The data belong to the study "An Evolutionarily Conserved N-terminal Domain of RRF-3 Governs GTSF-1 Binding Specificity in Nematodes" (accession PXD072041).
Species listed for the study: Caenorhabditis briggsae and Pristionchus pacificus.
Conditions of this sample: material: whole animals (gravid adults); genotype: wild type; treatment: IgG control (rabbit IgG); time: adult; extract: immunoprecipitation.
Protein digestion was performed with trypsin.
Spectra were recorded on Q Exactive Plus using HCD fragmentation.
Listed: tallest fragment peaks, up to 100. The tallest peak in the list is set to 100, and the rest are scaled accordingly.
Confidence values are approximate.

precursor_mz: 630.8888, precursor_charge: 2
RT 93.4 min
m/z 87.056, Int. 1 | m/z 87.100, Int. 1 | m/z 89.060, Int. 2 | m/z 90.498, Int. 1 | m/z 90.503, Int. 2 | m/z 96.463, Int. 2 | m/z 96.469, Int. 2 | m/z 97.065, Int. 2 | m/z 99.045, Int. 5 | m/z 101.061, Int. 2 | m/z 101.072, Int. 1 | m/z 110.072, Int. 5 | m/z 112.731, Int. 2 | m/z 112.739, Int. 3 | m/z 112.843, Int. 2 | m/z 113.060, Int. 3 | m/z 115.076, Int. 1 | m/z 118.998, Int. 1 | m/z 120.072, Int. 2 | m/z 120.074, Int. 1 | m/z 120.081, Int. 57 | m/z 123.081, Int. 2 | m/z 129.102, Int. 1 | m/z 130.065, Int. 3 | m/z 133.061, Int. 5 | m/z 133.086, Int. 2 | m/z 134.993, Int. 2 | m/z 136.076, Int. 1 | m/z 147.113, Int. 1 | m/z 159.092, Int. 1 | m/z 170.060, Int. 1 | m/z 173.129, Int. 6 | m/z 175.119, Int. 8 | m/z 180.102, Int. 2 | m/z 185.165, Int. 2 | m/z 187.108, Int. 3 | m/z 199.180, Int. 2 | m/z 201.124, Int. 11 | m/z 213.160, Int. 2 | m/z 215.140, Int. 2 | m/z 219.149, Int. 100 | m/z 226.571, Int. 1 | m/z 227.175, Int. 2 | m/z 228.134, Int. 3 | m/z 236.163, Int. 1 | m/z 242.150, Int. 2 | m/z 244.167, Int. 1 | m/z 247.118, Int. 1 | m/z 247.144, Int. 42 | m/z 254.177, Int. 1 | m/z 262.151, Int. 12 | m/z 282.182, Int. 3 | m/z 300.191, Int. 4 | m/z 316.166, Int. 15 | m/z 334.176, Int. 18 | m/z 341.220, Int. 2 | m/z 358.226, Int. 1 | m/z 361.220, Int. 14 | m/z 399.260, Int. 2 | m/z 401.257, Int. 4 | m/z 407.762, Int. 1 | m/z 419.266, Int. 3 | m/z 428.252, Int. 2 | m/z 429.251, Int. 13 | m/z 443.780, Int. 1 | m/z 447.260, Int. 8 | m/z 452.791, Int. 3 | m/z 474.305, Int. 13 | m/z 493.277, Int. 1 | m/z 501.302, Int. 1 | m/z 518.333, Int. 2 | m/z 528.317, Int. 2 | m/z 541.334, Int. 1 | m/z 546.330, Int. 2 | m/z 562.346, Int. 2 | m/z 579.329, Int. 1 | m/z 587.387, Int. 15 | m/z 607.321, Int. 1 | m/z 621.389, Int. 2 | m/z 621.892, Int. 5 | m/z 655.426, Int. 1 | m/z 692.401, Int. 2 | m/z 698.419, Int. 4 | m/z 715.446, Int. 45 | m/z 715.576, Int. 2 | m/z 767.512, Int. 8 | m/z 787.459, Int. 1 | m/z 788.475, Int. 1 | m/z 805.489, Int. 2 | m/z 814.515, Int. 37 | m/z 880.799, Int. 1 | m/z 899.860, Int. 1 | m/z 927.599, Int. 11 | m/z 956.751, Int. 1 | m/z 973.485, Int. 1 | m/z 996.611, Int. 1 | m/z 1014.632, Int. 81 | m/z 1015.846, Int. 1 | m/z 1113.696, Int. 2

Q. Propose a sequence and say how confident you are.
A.
  FVSLVQLLVSR | high, 99%

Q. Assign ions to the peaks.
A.
101.072  imm Q
120.081  imm F
173.129  internal-SL-CO
175.119  y_1
185.165  internal-LV-CO
187.108  internal-VS
199.180  internal-LL-CO
201.124  internal-SL
213.160  internal-LV
219.149  a_2
227.175  internal-LL
228.134  internal-VQ
242.150  internal-QL
247.144  b_2
262.151  y_2
282.182  internal-VSL-H2O
300.191  internal-VSL
316.166  b_3-H2O
334.176  b_3
341.220  internal-LVQ
358.226  y_6²⁺
361.220  y_3
399.260  internal-VSLV
407.762  y_7²⁺
419.266  a_4
428.252  internal-SLVQ
429.251  b_4-H2O
447.260  b_4
474.305  y_4
518.333  a_5
528.317  b_5-H2O
546.330  b_5
587.387  y_5
698.419  y_6-NH3
715.446  y_6
814.515  y_7
927.599  y_8
996.611  y_9-H2O
1014.632  y_9
1113.696  y_10

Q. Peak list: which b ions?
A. b2, b3, b4 and b5.

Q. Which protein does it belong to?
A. Major facilitator superfamily (MFS) profile domain-containing protein (WBGene00304987, A0A8R1V380, Pristionchus pacificus), residues 451 to 461.

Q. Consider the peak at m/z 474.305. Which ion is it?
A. Peak m/z 474.305 -> y_4: the last 4 residues (LVSR), charge 1+.